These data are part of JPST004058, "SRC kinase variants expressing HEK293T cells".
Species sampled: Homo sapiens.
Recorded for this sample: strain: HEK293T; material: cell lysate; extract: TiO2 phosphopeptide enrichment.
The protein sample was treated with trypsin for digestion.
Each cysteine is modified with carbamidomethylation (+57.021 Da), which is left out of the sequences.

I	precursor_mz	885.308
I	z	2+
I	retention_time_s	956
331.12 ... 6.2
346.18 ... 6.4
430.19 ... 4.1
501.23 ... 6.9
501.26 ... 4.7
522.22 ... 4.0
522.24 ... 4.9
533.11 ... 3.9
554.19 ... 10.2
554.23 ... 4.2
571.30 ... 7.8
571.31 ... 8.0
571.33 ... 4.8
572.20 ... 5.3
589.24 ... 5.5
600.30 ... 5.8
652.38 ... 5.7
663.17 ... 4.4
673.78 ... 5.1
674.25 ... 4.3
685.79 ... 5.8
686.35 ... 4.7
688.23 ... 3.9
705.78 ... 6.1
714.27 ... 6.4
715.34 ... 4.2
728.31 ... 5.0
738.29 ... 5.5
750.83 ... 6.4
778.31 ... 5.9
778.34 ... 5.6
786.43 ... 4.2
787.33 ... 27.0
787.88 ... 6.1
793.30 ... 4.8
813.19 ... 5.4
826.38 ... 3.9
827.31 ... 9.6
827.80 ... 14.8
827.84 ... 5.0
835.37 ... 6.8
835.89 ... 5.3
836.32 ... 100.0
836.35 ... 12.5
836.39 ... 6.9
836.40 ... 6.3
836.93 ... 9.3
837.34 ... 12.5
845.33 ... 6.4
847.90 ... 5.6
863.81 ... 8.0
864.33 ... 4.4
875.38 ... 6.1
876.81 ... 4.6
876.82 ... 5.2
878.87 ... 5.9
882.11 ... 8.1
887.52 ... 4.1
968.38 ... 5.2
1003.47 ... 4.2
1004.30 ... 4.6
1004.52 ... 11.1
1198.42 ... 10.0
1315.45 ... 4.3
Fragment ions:
mz,ion
554.19,y4-H2O
571.31,b5
572.20,y4
589.24,y5-H3PO4
836.32,prec-H3PO4²⁺
876.81,prec-NH3²⁺
968.38,b8
1198.42,b10
Best candidate: VKLDDDS[Phospho]DDDEES[Phospho]K (0.90)
PTMs: phosphorylation on S7 and phosphorylation on S13
Monoisotopic mass: 1768.5965 Da
Cleavages seen: 3 of 13
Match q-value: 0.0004
Source protein: Splicing factor, suppressor of white-apricot homolog (SFSWAP, Q12872)
Taxon: Homo sapiens
Measured neutral mass: 1768.601 Da
Order not fixed by the main ion series: V1-D5, D6-D8, E11-K14